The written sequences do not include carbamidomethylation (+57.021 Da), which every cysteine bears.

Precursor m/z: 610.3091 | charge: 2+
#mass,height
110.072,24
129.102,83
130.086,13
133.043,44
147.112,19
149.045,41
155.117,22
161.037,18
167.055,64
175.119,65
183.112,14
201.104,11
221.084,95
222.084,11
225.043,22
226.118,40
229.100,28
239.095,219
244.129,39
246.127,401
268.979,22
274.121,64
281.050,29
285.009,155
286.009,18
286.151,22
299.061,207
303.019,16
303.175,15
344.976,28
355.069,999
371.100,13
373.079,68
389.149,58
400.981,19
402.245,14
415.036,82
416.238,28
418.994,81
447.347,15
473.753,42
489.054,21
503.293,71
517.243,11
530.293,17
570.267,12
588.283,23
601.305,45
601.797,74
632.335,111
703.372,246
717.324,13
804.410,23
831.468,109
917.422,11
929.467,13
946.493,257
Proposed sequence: CIDKAETVQR
Certainty: very strong
Modified residues: only the fixed ones; Chemical formula: C49H86N16O18S; Calculated mass: 1218.6027 Da; Precursor error: +0.8 ppm; Explained intensity: 41%; Taxon: Homo sapiens; Order not fixed by the main ion series: none
Labelled peaks: 133.043 a1, 175.119 y1, 244.129 internal DK, 246.127 a2, 274.121 b2, 286.151 y2-NH3, 303.175 y2, 389.149 b3, 402.245 y3, 416.238 y7 2+, 473.753 y8 2+, 503.293 y4, 517.243 b4, 530.293 y9 2+, 570.267 b5-H2O, 588.283 b5, 601.305 precursor-H2O 2+, 601.797 precursor-NH3 2+, 632.335 y5, 703.372 y6, 717.324 b6, 831.468 y7, 929.467 y8-NH3, 946.493 y8

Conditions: The biological material was derived from Homo sapiens. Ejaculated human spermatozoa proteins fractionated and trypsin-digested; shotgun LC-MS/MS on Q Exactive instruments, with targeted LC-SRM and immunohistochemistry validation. Experimental condition: material: ejaculated spermatozoa. Protease used: trypsin. Fragmentation type: HCD.